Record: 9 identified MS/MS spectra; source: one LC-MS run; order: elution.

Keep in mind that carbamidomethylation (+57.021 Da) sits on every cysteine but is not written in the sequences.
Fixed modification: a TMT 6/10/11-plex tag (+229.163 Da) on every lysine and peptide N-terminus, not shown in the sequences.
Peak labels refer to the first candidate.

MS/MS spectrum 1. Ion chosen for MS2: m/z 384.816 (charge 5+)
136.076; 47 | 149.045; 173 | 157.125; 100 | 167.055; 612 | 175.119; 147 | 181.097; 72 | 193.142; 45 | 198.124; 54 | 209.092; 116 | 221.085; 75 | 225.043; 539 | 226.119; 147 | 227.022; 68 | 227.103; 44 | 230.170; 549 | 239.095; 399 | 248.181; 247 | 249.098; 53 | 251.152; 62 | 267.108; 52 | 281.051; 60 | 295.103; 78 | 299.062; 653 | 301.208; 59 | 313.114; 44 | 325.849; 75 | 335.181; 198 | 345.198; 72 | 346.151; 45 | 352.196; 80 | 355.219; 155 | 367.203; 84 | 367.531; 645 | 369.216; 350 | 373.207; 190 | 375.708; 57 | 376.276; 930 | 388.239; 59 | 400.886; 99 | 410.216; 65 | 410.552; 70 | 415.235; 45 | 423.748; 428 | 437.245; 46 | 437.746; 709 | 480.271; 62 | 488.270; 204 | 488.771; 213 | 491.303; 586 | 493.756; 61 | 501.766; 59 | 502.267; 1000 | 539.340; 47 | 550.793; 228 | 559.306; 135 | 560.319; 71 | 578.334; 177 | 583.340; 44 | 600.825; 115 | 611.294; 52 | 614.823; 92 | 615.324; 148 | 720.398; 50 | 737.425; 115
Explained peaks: 376.28 -> y1 +K; 491.30 -> y2 +D; 578.33 -> y3 +S; 345.20 -> b1 +D; 251.15 -> b2^2 +R; 737.43 -> b4 +VH; 369.22 -> b4^2; 437.75 -> b5^2 +H; 502.27 -> b6^2 +E; 335.18 -> b6^3; 550.79 -> b7^2 +P; 367.53 -> b7^3; 614.82 -> b8^2 +Q; 410.22 -> b8^3; 560.32 -> y3-18; 583.34 -> b3-17; 720.40 -> b4-17; 493.76 -> b6-17^2; 198.12 -> int(PQ-28); 209.09 -> int(EP-18); 226.12 -> int(PQ); 227.10 -> int(EP); 249.10 -> int(HE-18); 267.11 -> int(HE); 230.17 -> tag ion; 410.55 -> b8^3 iso1; 615.32 -> b8^2 iso1
Leading candidate: DRVHHEPQLSDK via the M+1 peak
Conf.: very strong
Formula: C77[13C]8H137N23[15N]2O25
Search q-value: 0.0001
From protein: Calumenin (CALU, O43852)

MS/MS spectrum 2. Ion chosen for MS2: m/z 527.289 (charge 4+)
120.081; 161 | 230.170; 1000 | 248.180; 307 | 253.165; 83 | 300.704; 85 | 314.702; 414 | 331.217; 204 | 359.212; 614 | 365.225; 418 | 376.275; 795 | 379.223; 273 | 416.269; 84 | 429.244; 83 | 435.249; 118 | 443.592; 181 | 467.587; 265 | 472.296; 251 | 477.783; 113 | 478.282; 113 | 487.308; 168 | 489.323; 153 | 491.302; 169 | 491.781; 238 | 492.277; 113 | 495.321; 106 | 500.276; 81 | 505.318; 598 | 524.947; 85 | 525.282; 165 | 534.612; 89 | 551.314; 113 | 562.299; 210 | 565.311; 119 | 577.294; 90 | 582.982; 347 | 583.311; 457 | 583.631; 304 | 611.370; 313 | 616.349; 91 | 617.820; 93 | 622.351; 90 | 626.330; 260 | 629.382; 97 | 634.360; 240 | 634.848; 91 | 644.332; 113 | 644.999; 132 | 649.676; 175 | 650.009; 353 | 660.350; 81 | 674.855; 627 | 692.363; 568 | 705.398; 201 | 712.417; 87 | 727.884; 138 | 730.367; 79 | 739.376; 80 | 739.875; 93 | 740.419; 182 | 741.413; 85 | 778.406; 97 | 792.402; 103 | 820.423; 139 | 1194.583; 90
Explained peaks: 376.28 -> y1 +K; 505.32 -> y2 +E; 253.17 -> y2^2; 634.36 -> y3 +E; 705.40 -> y4 +A; 820.42 -> y5 +D; 562.30 -> y7^2 +FR; 626.33 -> y8^2 +Q; 674.86 -> y9^2 +P; 739.38 -> y10^2 +E; 582.98 -> y12^3 +LR; 359.21 -> b1 +E; 472.30 -> b2 +L; 314.70 -> b3^2 +R; 379.22 -> b4^2 +E; 491.78 -> b6^2 +PQ; 565.31 -> b7^2 +F; 429.24 -> b8^3 +R; 467.59 -> b9^3 +D; 577.29 -> b12^3 +AEE; 487.31 -> y2-18; 616.35 -> y3-18; 617.82 -> y8-17^2; 730.37 -> y10-18^2; 611.37 -> b3-17; 740.42 -> b4-17; 634.85 -> b8-17^2; 692.36 -> b9-17^2; 727.88 -> b10-17^2; 792.40 -> b11-17^2; 331.22 -> a1; 120.08 -> imm. F; 230.17 -> tag ion; 583.31 -> y12^3 iso1; 739.88 -> y10^2 iso1
Leading candidate: ELREPQFRDAEEK via the M+1 peak
Conf.: very strong
Formula: C86[13C]8H151N23[15N]2O29
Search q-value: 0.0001
From protein: DNA repair protein RAD50 (RAD50, Q92878)

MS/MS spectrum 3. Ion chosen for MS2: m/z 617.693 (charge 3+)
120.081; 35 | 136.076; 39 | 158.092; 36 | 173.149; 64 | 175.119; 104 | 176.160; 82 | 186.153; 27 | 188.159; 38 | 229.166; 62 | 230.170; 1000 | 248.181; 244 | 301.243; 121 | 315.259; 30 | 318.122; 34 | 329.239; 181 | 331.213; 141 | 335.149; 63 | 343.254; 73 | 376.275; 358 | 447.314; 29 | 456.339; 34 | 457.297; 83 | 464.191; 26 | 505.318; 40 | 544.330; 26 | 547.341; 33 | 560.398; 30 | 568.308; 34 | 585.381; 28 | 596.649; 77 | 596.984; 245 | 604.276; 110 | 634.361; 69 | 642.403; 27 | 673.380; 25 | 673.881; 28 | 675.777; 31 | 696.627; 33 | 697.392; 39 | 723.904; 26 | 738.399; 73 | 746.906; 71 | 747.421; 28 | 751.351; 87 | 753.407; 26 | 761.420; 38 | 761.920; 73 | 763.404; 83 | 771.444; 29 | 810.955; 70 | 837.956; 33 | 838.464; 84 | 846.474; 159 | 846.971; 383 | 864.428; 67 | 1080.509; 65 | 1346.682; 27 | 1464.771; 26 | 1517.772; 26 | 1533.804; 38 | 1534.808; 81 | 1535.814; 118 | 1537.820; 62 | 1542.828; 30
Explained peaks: 376.28 -> y1 +K; 505.32 -> y2 +E; 634.36 -> y3 +E; 763.40 -> y4 +E; 697.39 -> y7^2 +SWK; 761.42 -> y8^2 +Q; 329.24 -> b1 +V; 457.30 -> b2 +Q; 544.33 -> b3 +S; 673.38 -> b7^2; 301.24 -> a1; 230.17 -> tag ion; 673.88 -> b7^2 iso1; 761.92 -> y8^2 iso1
Leading candidate: VQSWKEEEK via the M+1 peak
Conf.: very strong
Formula: C75[13C]12H139N16[15N]3O24
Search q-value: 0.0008
From protein: MICAL-like protein 2 (MICALL2, Q8IY33)

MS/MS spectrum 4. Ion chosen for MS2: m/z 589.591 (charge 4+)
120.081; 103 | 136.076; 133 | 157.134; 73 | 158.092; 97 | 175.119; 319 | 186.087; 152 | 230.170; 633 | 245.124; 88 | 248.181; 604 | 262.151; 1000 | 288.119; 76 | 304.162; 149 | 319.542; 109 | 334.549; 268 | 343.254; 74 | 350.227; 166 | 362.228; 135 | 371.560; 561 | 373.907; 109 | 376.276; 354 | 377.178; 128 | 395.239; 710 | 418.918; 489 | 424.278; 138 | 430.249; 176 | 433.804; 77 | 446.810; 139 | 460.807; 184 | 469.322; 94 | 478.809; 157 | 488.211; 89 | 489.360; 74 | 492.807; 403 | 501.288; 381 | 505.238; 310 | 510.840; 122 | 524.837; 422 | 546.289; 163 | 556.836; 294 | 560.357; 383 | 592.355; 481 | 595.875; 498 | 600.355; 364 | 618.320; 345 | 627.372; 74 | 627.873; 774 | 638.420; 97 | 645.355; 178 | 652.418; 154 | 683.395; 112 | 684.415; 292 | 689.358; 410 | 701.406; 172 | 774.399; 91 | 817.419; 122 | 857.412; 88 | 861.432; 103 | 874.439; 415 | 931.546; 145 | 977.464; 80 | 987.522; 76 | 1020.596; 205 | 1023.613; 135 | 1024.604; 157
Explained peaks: 175.12 -> y1 +R; 262.15 -> y2 +S; 377.18 -> y3 +D; 505.24 -> y4 +Q; 618.32 -> y5 +L; 689.36 -> y6 +A; 817.42 -> y7 +Q; 874.44 -> y8 +G; 987.52 -> y9 +L; 424.28 -> b3^2 +KLM[Oxidation]; 492.81 -> b4^2 +H; 556.84 -> b5^2 +Q; 371.56 -> b5^3; 592.36 -> b6^2 +A; 395.24 -> b6^3; 627.87 -> b7^2 +A; 418.92 -> b7^3; 684.42 -> b8^2 +L; 158.09 -> y1-17; 245.12 -> y2-17; 488.21 -> y4-17; 857.41 -> y8-17; 186.09 -> int(GQ); 230.17 -> tag ion
Leading candidate: KLM[Oxidation]HQAALLGQALQDSR via the M+1 peak
Conf.: very strong
Formula: C96[13C]8H178N28[15N]2O29S
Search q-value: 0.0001
From protein: Thioredoxin reductase 1, cytoplasmic (TXNRD1, Q16881)

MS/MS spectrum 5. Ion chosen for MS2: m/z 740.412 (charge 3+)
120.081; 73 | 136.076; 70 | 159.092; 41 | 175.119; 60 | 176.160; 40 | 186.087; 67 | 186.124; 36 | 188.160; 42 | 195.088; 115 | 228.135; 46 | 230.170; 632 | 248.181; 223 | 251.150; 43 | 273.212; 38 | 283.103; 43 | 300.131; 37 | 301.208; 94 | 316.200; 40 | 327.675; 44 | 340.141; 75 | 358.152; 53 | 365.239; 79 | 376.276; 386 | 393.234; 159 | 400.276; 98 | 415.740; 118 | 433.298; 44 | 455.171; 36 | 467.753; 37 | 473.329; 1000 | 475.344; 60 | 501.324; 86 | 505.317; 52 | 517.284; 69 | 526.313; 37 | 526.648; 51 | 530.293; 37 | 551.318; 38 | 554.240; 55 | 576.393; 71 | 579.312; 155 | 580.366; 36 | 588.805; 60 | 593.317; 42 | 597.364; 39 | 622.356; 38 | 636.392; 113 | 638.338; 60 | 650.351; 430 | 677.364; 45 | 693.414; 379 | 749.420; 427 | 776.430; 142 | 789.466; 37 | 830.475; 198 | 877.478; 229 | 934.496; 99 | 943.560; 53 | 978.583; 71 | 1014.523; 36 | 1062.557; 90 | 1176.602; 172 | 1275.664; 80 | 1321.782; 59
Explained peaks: 376.28 -> y1 +K; 473.33 -> y2 +P; 636.39 -> y3 +Y; 693.41 -> y4 +G; 830.48 -> y5 +H; 415.74 -> y5^2; 943.56 -> y6 +L; 393.23 -> b1 +Y; 579.31 -> b2 +W; 650.35 -> b3 +A; 749.42 -> b4 +V; 877.48 -> b5 +Q; 934.50 -> b6 +G; 1062.56 -> b7 +Q; 1176.60 -> b8 +N; 1275.66 -> b9 +V; 776.43 -> y12-17^2; 365.24 -> a1; 551.32 -> a2; 622.36 -> a3; 186.09 -> int(QG); 195.09 -> int(HG); 228.14 -> int(VQ); 251.15 -> int(LH); 300.13 -> int(GQN); 358.15 -> int(HGY); 136.08 -> imm. Y; 159.09 -> imm. W; 230.17 -> tag ion
Leading candidate: YWAVQGQNVLHGYPK via the M+1 peak
Conf.: very strong
Formula: C99[13C]8H158N24[15N]2O25
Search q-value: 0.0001
From protein: Interstitial collagenase (MMP1, P03956)

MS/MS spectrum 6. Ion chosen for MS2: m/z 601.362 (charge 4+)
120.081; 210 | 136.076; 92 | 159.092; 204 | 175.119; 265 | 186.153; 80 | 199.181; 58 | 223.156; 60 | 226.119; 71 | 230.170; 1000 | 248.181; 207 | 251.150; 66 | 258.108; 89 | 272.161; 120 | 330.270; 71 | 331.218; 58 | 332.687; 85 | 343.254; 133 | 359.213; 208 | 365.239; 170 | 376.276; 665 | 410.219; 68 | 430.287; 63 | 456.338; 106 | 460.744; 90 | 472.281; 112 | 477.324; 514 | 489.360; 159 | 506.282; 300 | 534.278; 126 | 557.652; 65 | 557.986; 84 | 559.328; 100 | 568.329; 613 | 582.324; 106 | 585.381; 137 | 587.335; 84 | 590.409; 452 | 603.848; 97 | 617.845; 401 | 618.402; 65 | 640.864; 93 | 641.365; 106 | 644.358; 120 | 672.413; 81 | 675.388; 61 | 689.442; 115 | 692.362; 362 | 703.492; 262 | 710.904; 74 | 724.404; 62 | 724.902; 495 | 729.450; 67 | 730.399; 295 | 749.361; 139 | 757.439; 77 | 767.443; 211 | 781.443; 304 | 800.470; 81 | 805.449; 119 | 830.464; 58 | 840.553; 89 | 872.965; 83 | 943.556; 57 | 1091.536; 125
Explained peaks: 376.28 -> y1 +K; 477.32 -> y2 +T; 590.41 -> y3 +L; 703.49 -> y4 +L; 840.55 -> y5 +H; 359.21 -> b1 +E; 506.28 -> b2 +F; 692.36 -> b3 +W; 805.45 -> b4 +L; 1091.54 -> b7 +GND; 724.90 -> b8^2 +K; 781.44 -> b9^2 +I; 331.22 -> a1; 587.34 -> int(NDK); 644.36 -> int(GNDK); 120.08 -> imm. F; 159.09 -> imm. W; 230.17 -> tag ion
Leading candidate: EFWLGNDKIHLLTK via the M+1 peak
Conf.: very strong
Formula: C105[13C]12H184N23[15N]3O27
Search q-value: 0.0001
From protein: Fibroleukin (FGL2, Q14314)

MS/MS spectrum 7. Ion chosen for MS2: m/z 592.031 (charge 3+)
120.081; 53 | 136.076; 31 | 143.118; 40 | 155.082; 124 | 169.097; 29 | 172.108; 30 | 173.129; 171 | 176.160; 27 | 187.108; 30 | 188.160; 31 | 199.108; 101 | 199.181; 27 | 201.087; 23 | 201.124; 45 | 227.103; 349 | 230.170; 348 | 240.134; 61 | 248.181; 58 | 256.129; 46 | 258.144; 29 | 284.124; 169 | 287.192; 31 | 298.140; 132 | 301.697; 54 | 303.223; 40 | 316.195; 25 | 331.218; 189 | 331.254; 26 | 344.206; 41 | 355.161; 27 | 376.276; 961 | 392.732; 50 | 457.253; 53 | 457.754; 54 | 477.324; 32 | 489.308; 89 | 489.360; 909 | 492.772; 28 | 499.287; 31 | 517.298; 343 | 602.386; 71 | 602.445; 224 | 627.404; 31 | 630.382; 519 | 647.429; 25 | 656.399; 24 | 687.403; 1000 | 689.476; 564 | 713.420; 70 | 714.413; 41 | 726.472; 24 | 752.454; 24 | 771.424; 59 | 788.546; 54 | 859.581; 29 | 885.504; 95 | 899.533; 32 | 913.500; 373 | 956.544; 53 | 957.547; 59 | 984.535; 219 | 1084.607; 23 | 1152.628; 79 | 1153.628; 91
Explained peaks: 376.28 -> y1 +K; 489.36 -> y2 +L; 602.45 -> y3 +L; 689.48 -> y4 +S; 788.55 -> y5 +V; 859.58 -> y6 +A; 331.22 -> b1 +T; 517.30 -> b2 +W; 630.38 -> b3 +L; 687.40 -> b4 +G; 913.50 -> b6 +PE; 984.54 -> b7 +A; 499.29 -> b2-18; 1152.63 -> b9-18; 303.22 -> a1; 489.31 -> a2; 602.39 -> a3; 885.50 -> a6; 956.54 -> a7; 155.08 -> int(GP); 169.10 -> int(VS-18); 173.13 -> int(SL-28); 187.11 -> int(VS); 199.11 -> int(PE-28); 201.09 -> int(EA); 201.12 -> int(SL); 227.10 -> int(PE); 240.13 -> int(AVS-18); 258.14 -> int(AVS); 284.12 -> int(GPE); 298.14 -> int(PEA); 355.16 -> int(GPEA); 230.17 -> tag ion; 957.55 -> a7 iso1; 1153.63 -> b9-18 iso1
Leading candidate: TWLGPEAVSLLK via the M+2 peak
Conf.: very strong
Formula: C78[13C]8H140N16[15N]2O21
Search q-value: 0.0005
From protein: Motile sperm domain-containing protein 2 (MOSPD2, Q8NHP6)

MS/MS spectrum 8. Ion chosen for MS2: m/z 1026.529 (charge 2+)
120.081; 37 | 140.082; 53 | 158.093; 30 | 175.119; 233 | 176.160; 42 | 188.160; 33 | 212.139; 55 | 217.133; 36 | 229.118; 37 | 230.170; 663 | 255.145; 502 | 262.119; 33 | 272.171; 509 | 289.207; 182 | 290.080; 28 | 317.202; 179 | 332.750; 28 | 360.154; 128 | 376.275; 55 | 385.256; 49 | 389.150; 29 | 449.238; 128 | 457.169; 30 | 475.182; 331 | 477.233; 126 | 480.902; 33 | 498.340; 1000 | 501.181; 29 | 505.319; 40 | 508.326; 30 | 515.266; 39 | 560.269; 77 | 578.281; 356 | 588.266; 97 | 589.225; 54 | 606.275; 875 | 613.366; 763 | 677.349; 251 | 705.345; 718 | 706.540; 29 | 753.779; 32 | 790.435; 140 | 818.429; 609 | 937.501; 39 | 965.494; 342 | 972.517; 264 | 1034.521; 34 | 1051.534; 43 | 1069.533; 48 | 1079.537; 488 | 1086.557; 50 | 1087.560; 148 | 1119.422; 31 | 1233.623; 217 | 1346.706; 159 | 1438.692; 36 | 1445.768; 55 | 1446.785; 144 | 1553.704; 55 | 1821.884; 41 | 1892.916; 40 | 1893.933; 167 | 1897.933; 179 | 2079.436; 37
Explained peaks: 175.12 -> y1 +R; 272.17 -> y2 +P; 385.26 -> y3 +I; 498.34 -> y4 +I; 613.37 -> y5 +D; 972.52 -> y8 +PFD; 1086.56 -> y9 +N; 1233.62 -> y10 +F; 1346.71 -> y11 +L; 1445.77 -> y12 +V; 317.20 -> b1 +S; 477.23 -> b2 +C; 606.28 -> b3 +E; 705.35 -> b4 +V; 818.43 -> b5 +L; 965.49 -> b6 +F; 1079.54 -> b7 +N; 1438.69 -> b10 +PFD; 1553.70 -> b11 +D; 158.09 -> y1-17; 255.15 -> y2-17; 1069.53 -> y9-17; 588.27 -> b3-18; 289.21 -> a1; 449.24 -> a2; 578.28 -> a3; 677.35 -> a4; 790.44 -> a5; 937.50 -> a6; 229.12 -> int(EV); 262.12 -> int(FN); 290.08 -> int(CE); 360.15 -> int(PFD); 389.15 -> int(CEV); 475.18 -> int(PFDD); 120.08 -> imm. F; 230.17 -> tag ion; 1087.56 -> y9 iso1
Leading candidate: SCEVLFNPFDDIIPR via the M+1 peak
Conf.: very strong
Formula: C90[13C]4H144N21[15N]O27S
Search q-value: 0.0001
From protein: Spliceosome-associated protein CWC27 homolog (CWC27, Q6UX04)

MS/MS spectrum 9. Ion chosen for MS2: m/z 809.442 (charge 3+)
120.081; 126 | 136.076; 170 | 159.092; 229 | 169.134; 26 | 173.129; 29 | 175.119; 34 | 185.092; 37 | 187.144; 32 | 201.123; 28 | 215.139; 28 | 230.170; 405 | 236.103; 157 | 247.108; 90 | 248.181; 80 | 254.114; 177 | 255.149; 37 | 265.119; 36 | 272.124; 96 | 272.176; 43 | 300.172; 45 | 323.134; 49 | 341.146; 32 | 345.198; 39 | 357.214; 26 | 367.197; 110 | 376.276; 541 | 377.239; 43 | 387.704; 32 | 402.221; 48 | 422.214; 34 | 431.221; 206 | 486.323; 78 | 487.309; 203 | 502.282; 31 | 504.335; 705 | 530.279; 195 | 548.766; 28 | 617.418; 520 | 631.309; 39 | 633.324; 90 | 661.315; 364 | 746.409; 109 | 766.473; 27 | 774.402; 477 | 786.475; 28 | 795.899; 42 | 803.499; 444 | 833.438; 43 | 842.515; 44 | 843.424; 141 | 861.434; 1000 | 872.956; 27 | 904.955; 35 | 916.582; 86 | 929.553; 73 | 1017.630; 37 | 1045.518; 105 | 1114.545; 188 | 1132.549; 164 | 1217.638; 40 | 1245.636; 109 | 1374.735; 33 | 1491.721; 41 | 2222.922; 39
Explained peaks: 376.28 -> y1 +K; 504.34 -> y2 +Q; 617.42 -> y3 +L; 803.50 -> y4 +W; 916.58 -> y5 +I; 1017.63 -> y6 +T; 345.20 -> b1 +D; 402.22 -> b2 +G; 530.28 -> b3 +Q; 661.32 -> b4 +M; 774.40 -> b5 +L; 861.43 -> b6 +S; 1045.52 -> b8 +PS; 1132.55 -> b9 +S; 1245.64 -> b10 +L; 486.32 -> y2-18; 487.31 -> y2-17; 786.48 -> y4-17; 843.42 -> b6-18; 1114.55 -> b9-18; 502.28 -> a3; 633.32 -> a4; 746.41 -> a5; 833.44 -> a6; 1217.64 -> a10; 173.13 -> int(LS-28); 185.09 -> int(SP); 187.14 -> int(TI-28); 201.12 -> int(LS); 215.14 -> int(TI); 247.11 -> int(YT-18); 254.11 -> int(SPS-18); 265.12 -> int(YT); 272.12 -> int(SPS); 272.18 -> int(IW-28); 300.17 -> int(IW); 136.08 -> imm. Y; 159.09 -> imm. W; 230.17 -> tag ion
Leading candidate: DGQMLSPSSLYTIWLQK via the M+1 peak
Conf.: very strong
Formula: C105[13C]8H179N23[15N]2O31S
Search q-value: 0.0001
From protein: NBAS subunit of NRZ tethering complex (NBAS, A2RRP1)

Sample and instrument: Derived from Homo sapiens. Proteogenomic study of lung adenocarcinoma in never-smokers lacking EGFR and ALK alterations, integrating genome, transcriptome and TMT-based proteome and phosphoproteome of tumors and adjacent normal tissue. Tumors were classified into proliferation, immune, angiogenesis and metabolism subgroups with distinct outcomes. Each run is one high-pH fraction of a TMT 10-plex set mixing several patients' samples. Recorded for this sample: material: lung tissue; clinical group: never-smoker lung adenocarcinoma without EGFR or ALK alteration; extract: tryptic peptides, high-pH reversed-phase fraction, global proteome; fraction: 22. The enzyme used for digestion was trypsin. The fragmentation method was HCD, and the measurements were made on Q Exactive.